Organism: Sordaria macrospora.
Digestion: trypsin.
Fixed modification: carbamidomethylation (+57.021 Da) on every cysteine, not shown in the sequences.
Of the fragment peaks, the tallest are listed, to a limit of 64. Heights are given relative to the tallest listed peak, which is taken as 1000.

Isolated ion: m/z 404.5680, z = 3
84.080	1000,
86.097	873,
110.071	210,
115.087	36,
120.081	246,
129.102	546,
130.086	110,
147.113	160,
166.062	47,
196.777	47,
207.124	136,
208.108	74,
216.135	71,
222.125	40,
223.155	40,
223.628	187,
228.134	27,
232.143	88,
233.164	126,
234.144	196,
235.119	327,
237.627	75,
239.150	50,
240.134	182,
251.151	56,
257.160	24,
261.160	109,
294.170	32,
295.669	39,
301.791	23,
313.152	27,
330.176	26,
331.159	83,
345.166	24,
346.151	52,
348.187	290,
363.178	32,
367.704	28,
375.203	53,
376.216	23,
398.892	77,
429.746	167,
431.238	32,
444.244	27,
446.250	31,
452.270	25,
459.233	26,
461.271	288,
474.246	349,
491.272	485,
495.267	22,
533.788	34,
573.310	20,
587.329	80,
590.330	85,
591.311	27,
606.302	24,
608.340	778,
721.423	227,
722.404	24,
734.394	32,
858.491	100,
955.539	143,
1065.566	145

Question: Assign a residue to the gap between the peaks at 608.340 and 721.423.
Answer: gap=113.083; residue=leucine or isoleucine (L/I); residue mass=113.084

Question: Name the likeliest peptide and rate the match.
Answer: KQPHIFLNSK (very high, 99%)

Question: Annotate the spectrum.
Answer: 147.113 [y1], 234.144 [y2], 348.187 [y3], 461.271 [y4], 608.340 [y5], 721.423 [y6], 858.491 [y7], 429.746 [y7^2], 955.539 [y8], 257.160 [b2], 491.272 [b4], 376.216 [b6^2], 129.102 [y1-H2O], 130.086 [y1-NH3], 216.135 [y2-H2O], 330.176 [y3-H2O], 331.159 [y3-NH3], 444.244 [y4-NH3], 590.330 [y5-H2O], 591.311 [y5-NH3], 295.669 [y5-H2O^2], 533.788 [y9-NH3^2], 239.150 [b2-H2O], 240.134 [b2-NH3], 120.081 [b2-H2O^2], 474.246 [b4-NH3], 237.627 [b4-NH3^2], 587.329 [b5-NH3], 294.170 [b5-NH3^2], 734.394 [b6-NH3], 367.704 [b6-NH3^2], 398.892 [prec-NH3^3], 207.124 [internal PH-CO], 223.155 [internal HI-CO], 228.134 [internal LN], 233.164 [internal IF-CO], 235.119 [internal PH], 251.151 [internal HI], 261.160 [internal IF], 363.178 [internal QPH], 375.203 [internal FLN], 495.267 [internal PHIF], 84.080 [immonium K-NH3], 86.097 [immonium L/I], 110.071 [immonium H]

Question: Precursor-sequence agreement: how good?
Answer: Calculation gives m/z 404.5680, hence an error of -0.1 ppm.

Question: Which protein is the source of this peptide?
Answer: Small ribosomal subunit protein uS17 N-terminal domain-containing protein (SMACR_02834, A0A8S8ZVD6), residues 15 to 24.